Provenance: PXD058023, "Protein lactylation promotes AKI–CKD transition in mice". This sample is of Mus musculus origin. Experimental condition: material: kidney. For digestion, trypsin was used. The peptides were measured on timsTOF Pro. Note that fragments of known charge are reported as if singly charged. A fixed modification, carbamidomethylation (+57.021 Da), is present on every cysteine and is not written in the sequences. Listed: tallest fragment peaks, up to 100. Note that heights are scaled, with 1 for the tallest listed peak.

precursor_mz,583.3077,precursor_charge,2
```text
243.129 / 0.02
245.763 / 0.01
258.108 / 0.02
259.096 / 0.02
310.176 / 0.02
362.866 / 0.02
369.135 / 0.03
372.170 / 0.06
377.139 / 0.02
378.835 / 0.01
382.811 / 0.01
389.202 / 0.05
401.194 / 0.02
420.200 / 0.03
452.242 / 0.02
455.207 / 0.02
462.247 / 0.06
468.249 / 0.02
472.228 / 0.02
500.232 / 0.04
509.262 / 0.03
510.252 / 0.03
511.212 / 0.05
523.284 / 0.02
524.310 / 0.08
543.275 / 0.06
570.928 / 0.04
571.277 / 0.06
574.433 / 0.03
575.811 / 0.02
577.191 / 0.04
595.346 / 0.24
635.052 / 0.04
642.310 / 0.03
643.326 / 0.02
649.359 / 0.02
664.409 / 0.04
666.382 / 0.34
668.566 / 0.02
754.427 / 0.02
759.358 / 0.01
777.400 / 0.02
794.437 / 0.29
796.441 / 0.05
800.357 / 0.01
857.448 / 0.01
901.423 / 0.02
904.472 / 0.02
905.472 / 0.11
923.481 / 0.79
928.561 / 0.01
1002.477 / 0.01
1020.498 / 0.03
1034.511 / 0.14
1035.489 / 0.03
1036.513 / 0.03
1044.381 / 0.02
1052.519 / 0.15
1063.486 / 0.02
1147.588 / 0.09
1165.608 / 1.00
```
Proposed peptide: IEEQAAK[hydroxyisobutyryl]YK (confidence 90%)
PTMs: hydroxyisobutyrylation on K7 | Chemical formula: C52H84N12O18 | Precursor mass error: -1.5 ppm | Explained intensity: 79% | Neutral mass: 1164.601 Da | Order taken from the database: none
Assigned peaks:
  258.11 int EQ
  310.18 y2
  372.17 b3
  462.25 y7 2+
  500.23 b4
  510.25 b8 2+
  524.31 y3
  543.28 a5
  571.28 b5
  595.35 y4
  642.31 b6
  649.36 y5-NH3
  666.38 y5
  777.40 y6-NH3
  794.44 y6
  905.47 y7-H2O
  923.48 y7
  1002.48 b8-NH3
  1034.51 y8-H2O
  1035.49 y8-NH3
  1052.52 y8
  1165.61 parent